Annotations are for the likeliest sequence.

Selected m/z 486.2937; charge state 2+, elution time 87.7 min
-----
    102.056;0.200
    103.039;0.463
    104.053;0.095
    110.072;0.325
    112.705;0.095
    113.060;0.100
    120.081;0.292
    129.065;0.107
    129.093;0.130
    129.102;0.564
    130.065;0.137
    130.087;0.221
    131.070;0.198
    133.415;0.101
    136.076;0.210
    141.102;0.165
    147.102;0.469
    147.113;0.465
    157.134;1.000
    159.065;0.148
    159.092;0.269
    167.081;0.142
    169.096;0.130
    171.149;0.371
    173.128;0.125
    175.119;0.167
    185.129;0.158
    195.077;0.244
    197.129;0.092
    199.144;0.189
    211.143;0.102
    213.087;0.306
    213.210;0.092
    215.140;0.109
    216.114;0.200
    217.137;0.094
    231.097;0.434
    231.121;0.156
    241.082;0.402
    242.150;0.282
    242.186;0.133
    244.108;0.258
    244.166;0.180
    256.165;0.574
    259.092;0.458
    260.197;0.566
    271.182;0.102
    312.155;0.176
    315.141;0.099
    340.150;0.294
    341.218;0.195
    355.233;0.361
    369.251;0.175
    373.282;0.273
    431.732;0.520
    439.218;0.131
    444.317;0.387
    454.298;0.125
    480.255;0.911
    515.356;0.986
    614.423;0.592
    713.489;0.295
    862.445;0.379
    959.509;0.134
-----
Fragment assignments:
  147.113 y(1) +K
  260.197 y(2) +L
  373.282 y(3) +L
  444.317 y(4) +A
  515.356 y(5) +A
  614.423 y(6) +V
  713.489 y(7) +V
  259.092 b(2) +EE
  129.102 y(1)-H2O
  130.087 y(1)-NH3
  242.186 y(2)-H2O
  241.082 b(2)-H2O
  340.150 b(3)-H2O
  439.218 b(4)-H2O
  102.056 a(1)
  231.097 a(2)
  242.150 internal VAA
  256.165 internal AAL
  341.218 internal VVAA
  355.233 internal VAAL
  369.251 internal AALL
Best hit: EEVVAALLK, 99%
Mods: none; Explained intensity: 45%; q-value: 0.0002; From protein: Uncharacterized protein (CHLRE_17g746697v5, A0A2K3CS38); Species: Chlamydomonas reinhardtii; Order not shown by the fragments: none

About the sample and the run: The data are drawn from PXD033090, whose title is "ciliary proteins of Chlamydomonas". Source species: Chlamydomonas reinhardtii. Digestion: trypsin. The measurements used Q Exactive HF as the mass spectrometer and HCD for fragmentation.